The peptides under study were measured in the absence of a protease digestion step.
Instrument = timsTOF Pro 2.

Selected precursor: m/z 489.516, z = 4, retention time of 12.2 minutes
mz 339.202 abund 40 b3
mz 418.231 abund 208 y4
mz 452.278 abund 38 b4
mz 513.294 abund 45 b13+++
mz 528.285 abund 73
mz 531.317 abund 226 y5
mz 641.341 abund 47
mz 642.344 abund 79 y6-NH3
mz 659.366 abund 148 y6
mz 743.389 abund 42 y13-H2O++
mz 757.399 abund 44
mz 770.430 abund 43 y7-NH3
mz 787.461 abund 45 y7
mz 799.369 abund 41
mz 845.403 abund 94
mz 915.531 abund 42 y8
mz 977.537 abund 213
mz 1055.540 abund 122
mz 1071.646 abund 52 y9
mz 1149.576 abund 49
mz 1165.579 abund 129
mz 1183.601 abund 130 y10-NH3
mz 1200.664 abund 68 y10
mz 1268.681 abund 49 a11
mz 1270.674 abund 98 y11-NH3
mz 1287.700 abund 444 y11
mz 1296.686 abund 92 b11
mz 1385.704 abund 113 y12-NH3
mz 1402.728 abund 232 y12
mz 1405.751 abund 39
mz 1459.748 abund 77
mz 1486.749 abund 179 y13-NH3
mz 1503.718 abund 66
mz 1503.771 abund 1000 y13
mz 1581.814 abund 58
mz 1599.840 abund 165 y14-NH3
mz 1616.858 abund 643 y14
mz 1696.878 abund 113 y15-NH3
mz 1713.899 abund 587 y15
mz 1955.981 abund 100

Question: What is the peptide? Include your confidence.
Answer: [Acetyl]-AKPLTDSERQKQISVRG
Conf.: confident
Alternative assignments: none found

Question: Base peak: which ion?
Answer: m/z: 1503.771 | Ion: y13 | Description: the last 13 residues (TDSERQKQISVRG), charge 1+

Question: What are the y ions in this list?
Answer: y4, y5, y6, y7, y8, y9, y10, y11, y12, y13, y14 and y15.